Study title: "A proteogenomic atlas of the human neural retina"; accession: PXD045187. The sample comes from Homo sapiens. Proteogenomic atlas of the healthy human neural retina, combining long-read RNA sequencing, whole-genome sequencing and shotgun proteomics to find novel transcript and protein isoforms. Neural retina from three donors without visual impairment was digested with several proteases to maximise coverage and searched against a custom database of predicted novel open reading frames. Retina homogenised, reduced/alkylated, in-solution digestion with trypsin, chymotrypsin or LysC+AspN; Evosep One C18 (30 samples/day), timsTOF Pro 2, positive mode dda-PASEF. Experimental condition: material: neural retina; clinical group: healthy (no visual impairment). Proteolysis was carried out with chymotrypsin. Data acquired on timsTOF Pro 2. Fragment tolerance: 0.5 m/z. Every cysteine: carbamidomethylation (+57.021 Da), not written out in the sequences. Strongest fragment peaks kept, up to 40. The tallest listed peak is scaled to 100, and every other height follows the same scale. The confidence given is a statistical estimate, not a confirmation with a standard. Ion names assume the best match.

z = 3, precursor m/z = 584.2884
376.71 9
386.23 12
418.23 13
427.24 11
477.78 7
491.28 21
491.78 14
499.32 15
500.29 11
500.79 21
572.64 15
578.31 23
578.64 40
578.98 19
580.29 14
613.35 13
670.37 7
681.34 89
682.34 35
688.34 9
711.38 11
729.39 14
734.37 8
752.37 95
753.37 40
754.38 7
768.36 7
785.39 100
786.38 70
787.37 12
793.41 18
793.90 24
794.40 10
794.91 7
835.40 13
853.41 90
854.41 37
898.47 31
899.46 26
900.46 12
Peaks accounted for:
580.29	y4+
681.34	y5+
752.37	y6+
376.71	y6++
853.41	y7+
427.24	y7++
386.23	b4+
499.32	b5+
613.35	b6+
670.37	b7+
785.39	b8+
898.47	b9+
793.41	b15++
734.37	y6-H2O+
835.40	y7-H2O+
768.36	b8-NH3+
491.28	b10-H2O++
578.64	prec-H2O+++
682.34	y5+ iso1
753.37	y6+ iso1
854.41	y7+ iso1
Rank 1: KAADLNGDLTATREEF
Posterior probability: 99%
Next best: none close
Calculated mass: 1749.8533 Da
Explained intensity: 68%
Bonds covered: 10 of 15
From protein: Reticulocalbin-1 (RCN1, Q15293)
Measured neutral mass: 1749.843 Da
Stretches of unproven order: K1-D4, R13-E15